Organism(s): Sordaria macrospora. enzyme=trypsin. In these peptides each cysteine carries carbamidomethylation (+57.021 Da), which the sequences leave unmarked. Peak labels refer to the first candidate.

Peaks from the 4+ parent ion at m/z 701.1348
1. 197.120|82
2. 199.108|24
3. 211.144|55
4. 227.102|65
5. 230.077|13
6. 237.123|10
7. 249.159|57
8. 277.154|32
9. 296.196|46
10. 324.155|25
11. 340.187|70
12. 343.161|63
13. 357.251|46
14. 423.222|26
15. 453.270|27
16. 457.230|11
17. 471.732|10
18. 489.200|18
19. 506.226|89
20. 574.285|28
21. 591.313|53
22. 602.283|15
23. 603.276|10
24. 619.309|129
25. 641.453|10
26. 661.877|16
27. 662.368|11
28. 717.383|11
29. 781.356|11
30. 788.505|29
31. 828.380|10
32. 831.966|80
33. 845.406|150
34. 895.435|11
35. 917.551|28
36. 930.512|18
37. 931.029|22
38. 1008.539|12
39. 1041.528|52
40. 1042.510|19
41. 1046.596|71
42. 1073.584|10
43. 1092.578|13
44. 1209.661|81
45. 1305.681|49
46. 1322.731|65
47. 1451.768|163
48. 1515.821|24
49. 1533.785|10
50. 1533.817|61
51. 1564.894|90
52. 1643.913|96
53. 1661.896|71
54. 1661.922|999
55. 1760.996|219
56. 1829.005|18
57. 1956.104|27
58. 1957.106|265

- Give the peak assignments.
  199.108 internal PE-28, 211.144 internal LP, 227.102 internal PE, 230.077 internal ND, 249.159 a2, 277.154 b2, 296.196 internal PVV, 324.155 internal PEP, 340.187 internal LPE, 343.161 internal LND, 357.251 y3, 423.222 internal PEPV, 453.270 internal PLEL, 489.200 b4-17, 506.226 b4, 591.313 a5, 602.283 b5-17, 619.309 b5, 641.453 y5, 661.877 y10(2+), 717.383 y11-18(2+), 788.505 y6, 828.380 b7-17, 845.406 b7, 917.551 y7, 1041.528 b9, 1046.596 y8, 1209.661 y9, 1322.731 y10, 1451.768 y11, 1564.894 y12, 1643.913 y13-18, 1661.922 y13, 1760.996 y14, 1957.106 y16

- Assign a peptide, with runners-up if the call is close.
  YLNDLPEPVVPLELYEEFRKPLK 99%

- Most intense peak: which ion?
  m/z 1661.922 is due to y13, that is, the last 13 residues (PLELYEEFRKPLK), charge 1+.